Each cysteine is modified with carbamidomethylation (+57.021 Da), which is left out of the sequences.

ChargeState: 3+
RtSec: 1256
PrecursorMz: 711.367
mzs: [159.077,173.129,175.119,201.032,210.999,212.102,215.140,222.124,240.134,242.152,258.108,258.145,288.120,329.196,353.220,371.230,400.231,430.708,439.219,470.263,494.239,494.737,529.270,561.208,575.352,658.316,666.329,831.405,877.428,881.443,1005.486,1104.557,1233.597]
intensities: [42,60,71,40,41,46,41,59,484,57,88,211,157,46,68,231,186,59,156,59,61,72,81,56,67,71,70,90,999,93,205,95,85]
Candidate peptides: {"EKLTGELQEVQPNHEAGPR": "99%"}
Mods: none; Elemental formula: C90H146N28O32; Calculated monoisotopic mass: 2131.0658 Da; Cleavages seen: 11 of 18; Protein match: Golgi integral membrane protein 4 (Golim4, Q8BXA1); Observed mass: 2131.079 Da; Order not shown by the fragments: E1-K2, T4-Q8, P12-N13, G17-P18
Interpreted peaks: 159.08 [internal TG], 175.12 [y1], 212.10 [internal PN], 215.14 [internal LT], 240.13 [b2-H2O], 242.15 [internal LQ], 258.11 [internal QE], 258.15 [b2], 288.12 [internal TGE], 329.20 [y3], 353.22 [b3-H2O], 371.23 [b3], 400.23 [y4], 430.71 [y8-NH3++], 439.22 [y8++], 470.26 [internal LQEV], 494.24 [y9-H2O++], 494.74 [y9-NH3++], 529.27 [y5], 666.33 [y6], 877.43 [y8], 1005.49 [y9], 1104.56 [y10], 1233.60 [y11]

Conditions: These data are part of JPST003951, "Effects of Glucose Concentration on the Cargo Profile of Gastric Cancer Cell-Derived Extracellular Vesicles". Biological source: Mus musculus. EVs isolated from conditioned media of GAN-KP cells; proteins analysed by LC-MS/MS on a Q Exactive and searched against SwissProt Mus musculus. Recorded for this sample: strain: GAN-KP gastric cancer cells; material: extracellular vesicles from conditioned medium. Protease: trypsin. Acquisition instrument: Q Exactive.